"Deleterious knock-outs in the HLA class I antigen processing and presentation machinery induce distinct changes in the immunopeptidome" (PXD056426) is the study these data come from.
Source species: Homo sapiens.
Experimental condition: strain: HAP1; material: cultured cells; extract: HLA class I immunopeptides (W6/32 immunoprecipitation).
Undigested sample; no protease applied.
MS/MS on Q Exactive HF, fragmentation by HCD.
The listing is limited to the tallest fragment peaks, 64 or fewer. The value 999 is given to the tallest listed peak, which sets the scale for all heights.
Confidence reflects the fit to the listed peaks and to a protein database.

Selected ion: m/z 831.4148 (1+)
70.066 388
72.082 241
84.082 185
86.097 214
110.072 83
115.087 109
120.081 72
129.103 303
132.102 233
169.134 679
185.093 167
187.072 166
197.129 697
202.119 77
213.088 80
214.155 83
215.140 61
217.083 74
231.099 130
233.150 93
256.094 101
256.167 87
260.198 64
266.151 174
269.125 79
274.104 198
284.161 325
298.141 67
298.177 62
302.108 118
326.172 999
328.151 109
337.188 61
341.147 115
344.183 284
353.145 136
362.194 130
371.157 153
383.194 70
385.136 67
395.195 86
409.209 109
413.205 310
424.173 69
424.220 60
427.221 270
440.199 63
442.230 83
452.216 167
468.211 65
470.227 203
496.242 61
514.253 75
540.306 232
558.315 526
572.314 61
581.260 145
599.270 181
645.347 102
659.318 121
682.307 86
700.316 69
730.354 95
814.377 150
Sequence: GESPVETL
Certainty: secure, 99%
Molecular formula: C35H58N8O15; Calculated monoisotopic mass: 830.4022 Da; Mass error: +6.4 ppm; Share of listed intensity explained: 56%; Cleavages seen: 6 of 7; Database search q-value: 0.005; Protein's organism: Homo sapiens
Labelled peaks:
immonium P 70.07
immonium V 72.08
immonium L/I 86.10
y(1) 132.10
b(2) 187.07
y(2)-H2O 215.14
y(2) 233.15
internal SPV-H2O 266.15
b(3) 274.10
internal SPV 284.16
internal PVE 326.17
y(3)-H2O 344.18
b(4)-H2O 353.15
y(3) 362.19
b(4) 371.16
internal ESPV 413.21
internal PVET 427.22
a(5) 442.23
b(5)-H2O 452.22
b(5) 470.23
y(5)-H2O 540.31
y(5) 558.32
b(6)-H2O 581.26
b(6) 599.27
y(6) 645.35
b(7)-H2O 682.31
b(7) 700.32